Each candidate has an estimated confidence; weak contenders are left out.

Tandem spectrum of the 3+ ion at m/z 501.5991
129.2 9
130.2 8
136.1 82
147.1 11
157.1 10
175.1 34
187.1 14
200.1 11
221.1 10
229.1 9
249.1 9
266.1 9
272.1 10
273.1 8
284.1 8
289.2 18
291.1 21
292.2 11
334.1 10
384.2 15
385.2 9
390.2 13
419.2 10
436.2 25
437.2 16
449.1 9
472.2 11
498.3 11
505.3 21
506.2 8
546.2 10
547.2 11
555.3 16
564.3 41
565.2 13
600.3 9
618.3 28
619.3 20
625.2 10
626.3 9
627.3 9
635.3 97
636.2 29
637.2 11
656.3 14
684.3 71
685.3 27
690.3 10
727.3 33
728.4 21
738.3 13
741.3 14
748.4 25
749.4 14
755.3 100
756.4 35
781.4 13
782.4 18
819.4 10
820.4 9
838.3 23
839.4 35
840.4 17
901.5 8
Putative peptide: RNLNGEAIAQFNR
Conf.: 0.99
PTMs: none; Calculated monoisotopic mass: 1501.7750 Da; Bond coverage: 11 of 12; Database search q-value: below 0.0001; Species: Trichodesmium erythraeum; Precursor neutral mass: 1501.775 Da
Peak annotations:
* 136.1 = b2^2+
* 157.1 = y1-H2O
* 175.1 = y1
* 272.1 = y2-NH3
* 289.2 = y2
* 384.2 = b3
* 419.2 = y3-NH3
* 436.2 = y3
* 498.3 = b4
* 546.2 = y4-H2O
* 547.2 = y4-NH3
* 555.3 = b5
* 564.3 = y4
* 565.2 = y4 isotope
* 618.3 = y5-NH3
* 635.3 = y5
* 636.2 = y5 isotope
* 684.3 = b6
* 685.3 = b6 isotope
* 748.4 = y6
* 749.4 = y6 isotope
* 755.3 = b7
* 756.4 = b7 isotope
* 819.4 = y7

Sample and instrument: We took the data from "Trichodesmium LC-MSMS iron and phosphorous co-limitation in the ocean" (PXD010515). The biological material was derived from Trichodesmium erythraeum IMS101. The sample: strain: IMS101. Digestion was done with trypsin. The mass spectrometer was Orbitrap Fusion. MS2 resolution: low (0.5 m/z tolerance).